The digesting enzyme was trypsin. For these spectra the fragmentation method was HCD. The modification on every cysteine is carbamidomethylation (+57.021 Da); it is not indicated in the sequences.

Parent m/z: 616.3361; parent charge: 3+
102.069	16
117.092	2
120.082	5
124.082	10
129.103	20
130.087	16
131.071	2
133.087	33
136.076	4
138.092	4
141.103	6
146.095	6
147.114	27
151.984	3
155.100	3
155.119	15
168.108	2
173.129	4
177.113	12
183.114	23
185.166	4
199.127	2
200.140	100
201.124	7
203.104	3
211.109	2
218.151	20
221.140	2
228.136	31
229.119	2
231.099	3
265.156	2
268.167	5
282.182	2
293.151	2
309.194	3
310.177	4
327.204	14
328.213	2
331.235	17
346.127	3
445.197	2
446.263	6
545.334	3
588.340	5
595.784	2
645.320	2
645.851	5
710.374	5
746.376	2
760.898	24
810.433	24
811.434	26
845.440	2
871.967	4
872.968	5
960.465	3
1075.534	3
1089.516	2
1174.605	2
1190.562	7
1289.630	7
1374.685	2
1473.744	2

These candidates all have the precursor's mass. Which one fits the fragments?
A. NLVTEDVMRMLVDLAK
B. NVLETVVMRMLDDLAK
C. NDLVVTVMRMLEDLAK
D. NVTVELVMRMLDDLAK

Option: A; peptide: NLVTEDVMRMLVDLAK. Looking at matched b and y ions, we get 12 for A, 7 for B, 4 for C and 4 for D.

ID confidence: very strong
Peaks accounted for: 200.14 a2 | 228.14 b2 | 147.11 y1 | 760.90 y13^2 | 810.43 y14^2 | 218.15 y2 | 129.10 y1-18 | 331.24 y3 | 130.09 y1-17 | 327.20 b3 | 201.12 y2-17 | 446.26 y4 | 588.34 y10^2 | 645.85 y11^2 | 710.37 y12^2 | 310.18 b3-17 | 203.10 internal TE-28 | 231.10 internal TE | 346.13 internal TED | 545.33 y5 | 309.19 b3-18 | 229.12 internal DL | 445.20 internal VTED | 211.11 b2-17